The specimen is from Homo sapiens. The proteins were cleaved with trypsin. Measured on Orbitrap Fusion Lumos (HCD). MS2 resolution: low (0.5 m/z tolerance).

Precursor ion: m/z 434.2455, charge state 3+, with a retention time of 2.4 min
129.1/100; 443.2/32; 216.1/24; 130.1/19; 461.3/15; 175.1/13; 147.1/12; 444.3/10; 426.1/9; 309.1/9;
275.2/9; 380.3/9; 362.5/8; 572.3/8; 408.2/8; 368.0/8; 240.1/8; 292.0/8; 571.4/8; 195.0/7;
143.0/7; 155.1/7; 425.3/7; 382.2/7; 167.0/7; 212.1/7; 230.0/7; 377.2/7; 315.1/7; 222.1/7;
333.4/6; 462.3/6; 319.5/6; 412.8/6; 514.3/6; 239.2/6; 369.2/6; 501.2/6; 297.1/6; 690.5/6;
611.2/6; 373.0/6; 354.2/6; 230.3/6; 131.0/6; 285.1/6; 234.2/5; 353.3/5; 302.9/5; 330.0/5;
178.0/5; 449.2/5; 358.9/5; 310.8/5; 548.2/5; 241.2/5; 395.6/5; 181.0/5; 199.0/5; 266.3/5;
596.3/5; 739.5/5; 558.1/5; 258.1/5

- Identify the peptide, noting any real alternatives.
  KQEGPATQVSKK (very high, 99%)

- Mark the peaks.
  129.1 [y1-H2O or b2^2+], 147.1 [y1], 239.2 [b2-H2O], 240.1 [b2-NH3], 275.2 [y2], 426.1 [b4-NH3], 443.2 [b4], 461.3 [y4], 462.3 [y4 M+1], 571.4 [y5-H2O], 572.3 [y5-NH3], 611.2 [b6], 690.5 [y6]

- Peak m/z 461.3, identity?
  What appears at m/z 461.3 is y4, namely the last 4 residues (VSKK), charge 1+.